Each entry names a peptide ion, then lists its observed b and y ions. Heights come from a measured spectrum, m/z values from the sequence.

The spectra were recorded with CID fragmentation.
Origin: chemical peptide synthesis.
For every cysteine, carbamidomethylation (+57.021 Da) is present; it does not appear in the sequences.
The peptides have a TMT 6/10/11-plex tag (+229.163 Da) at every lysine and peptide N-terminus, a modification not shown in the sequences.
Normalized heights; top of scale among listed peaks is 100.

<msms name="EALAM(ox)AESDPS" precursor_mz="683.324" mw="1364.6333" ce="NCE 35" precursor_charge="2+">
<x>203.103 318.130 359.213 405.162 534.204 543.334 605.241 614.371 761.406 823.314 832.444 961.486 1007.435 1048.518 1163.545</x>
<rel>19.2 3.8 3.8 3.8 3.8 7.7 11.5 11.5 11.5 3.8 7.7 15.4 7.7 11.5 100.0</rel>
<ann>"y(2)" "y(3)" "b(1)" "y(4)" "y(5)" "b(3)" "y(6)" "b(4)" "b(5)" "y(8)" "b(6)" "b(7)" "y(10)" "b(8)" "b(9)"</ann>
</msms>

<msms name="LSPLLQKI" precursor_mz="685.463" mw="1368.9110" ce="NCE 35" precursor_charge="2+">
<x>343.254 430.286 470.823 489.360 514.339 527.339 617.418 619.915 640.423 730.502 753.507 843.586 881.566 940.639 1027.671</x>
<rel>40.0 56.0 2.0 22.0 4.0 3.0 27.0 69.0 21.0 21.0 19.0 6.0 16.0 100.0 74.0</rel>
<ann>"b(1)" "b(2)" "y(6)^2" "y(2)" "y(7)^2" "b(3)" "y(3)" "b(7)^2" "b(4)" "y(4)" "b(5)" "y(5)" "b(6)" "y(6)" "y(7)"</ann>
</msms>

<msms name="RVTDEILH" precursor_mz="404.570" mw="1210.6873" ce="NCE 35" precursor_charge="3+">
<x>156.077 269.161 293.697 351.211 382.245 386.271 413.719 415.732 472.274 511.287 528.816 626.314 943.541</x>
<rel>26.0 3.0 1.0 29.0 12.0 10.0 1.0 17.0 36.0 4.0 100.0 1.0 6.0</rel>
<ann>"y(1)" "y(2)" "b(3)^2" "b(4)^2" "y(3)" "b(1)" "y(7)^2" "b(5)^2" "b(6)^2" "y(4)" "b(7)^2" "y(5)" "b(6)"</ann>
</msms>

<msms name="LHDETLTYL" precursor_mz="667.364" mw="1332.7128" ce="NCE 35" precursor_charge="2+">
<x>295.165 396.213 413.219 469.761 520.285 595.340 601.816 610.345 724.383 825.430 938.514 1039.562</x>
<rel>33.3 11.1 27.8 38.9 100.0 11.1 55.6 11.1 16.7 16.7 77.8 61.1</rel>
<ann>"y(2)" "y(3)" "b(5)^2" "b(6)^2" "b(7)^2" "b(3)" "b(8)^2" "y(5)" "b(4)" "b(5)" "b(6)" "b(7)"</ann>
</msms>

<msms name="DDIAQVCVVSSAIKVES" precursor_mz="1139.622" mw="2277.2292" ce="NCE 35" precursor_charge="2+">
<x>345.197 460.224 573.308 644.345 691.419 704.389 753.924 772.404 804.503 817.953 853.471 871.472 875.540 910.013 962.572 967.527 973.045 1022.579 1031.503 1049.604 1087.101 1130.571 1148.672 1229.640 1247.741 1316.672 1403.704 1407.771 1474.741 1506.840 1587.825 1634.898 1705.936 1819.020 1934.047</x>
<rel>10.0 40.0 18.0 21.0 22.0 2.0 2.0 54.0 14.0 2.0 3.0 42.0 12.0 7.0 16.0 4.0 96.0 62.0 31.0 44.0 100.0 4.0 13.0 31.0 13.0 10.0 3.0 45.0 6.0 20.0 12.0 12.0 13.0 11.0 8.0</rel>
<ann>"b(1)" "b(2)" "b(3)" "b(4)" "y(4)" "y(11)^2" "y(12)^2" "b(5)" "y(5)" "y(13)^2" "y(14)^2" "b(6)" "y(6)" "y(15)^2" "y(7)" "y(16)^2" "b(14)^2" "b(15)^2" "b(7)" "y(8)" "b(16)^2" "b(8)" "y(9)" "b(9)" "y(10)" "b(10)" "b(11)" "y(11)" "b(12)" "y(12)" "b(13)" "y(13)" "y(14)" "y(15)" "y(16)"</ann>
</msms>